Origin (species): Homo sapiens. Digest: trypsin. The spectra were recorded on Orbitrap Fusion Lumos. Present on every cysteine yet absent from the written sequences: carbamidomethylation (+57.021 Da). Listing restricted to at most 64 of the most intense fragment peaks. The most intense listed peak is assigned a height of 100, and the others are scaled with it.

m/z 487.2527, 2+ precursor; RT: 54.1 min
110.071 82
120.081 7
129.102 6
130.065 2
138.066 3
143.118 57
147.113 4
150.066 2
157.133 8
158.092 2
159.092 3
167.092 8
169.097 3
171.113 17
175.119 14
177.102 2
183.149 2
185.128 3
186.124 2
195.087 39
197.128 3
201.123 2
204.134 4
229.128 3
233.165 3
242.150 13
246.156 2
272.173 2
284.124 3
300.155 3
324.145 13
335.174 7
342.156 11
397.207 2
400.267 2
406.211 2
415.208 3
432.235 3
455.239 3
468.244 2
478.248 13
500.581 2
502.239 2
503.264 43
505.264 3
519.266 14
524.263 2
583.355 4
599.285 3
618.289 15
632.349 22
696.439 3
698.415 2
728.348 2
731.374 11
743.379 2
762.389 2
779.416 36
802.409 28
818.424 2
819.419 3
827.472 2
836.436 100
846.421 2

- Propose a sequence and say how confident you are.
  {"HGFLSWAR": 0.99}

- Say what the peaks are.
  [(110.07, "Imm-H"), (120.08, "Imm-F"), (158.09, "y1-NH3"), (159.09, "Imm-W"), (167.09, "a2"), (175.12, "y1"), (195.09, "b2"), (201.12, "internal LS"), (229.13, "y2-NH3"), (246.16, "y2"), (324.15, "b3-H2O"), (342.16, "b3"), (415.21, "y3-NH3"), (432.24, "y3"), (455.24, "b4"), (478.25, "parent-H2O++"), (502.24, "y4-NH3"), (519.27, "y4"), (524.26, "b5-H2O"), (632.35, "y5"), (728.35, "b6"), (762.39, "y6-NH3"), (779.42, "y6"), (818.42, "y7-H2O"), (819.42, "y7-NH3"), (836.44, "y7")]
Likely interfering peptide: GIALDPAMGK (2+, m/z 486.76): y1 147.11, b2 171.11, y2 204.13, b3 242.15, y3 335.17, y4 406.21, y5 503.26, y6 618.29, y7 731.37, y8 802.41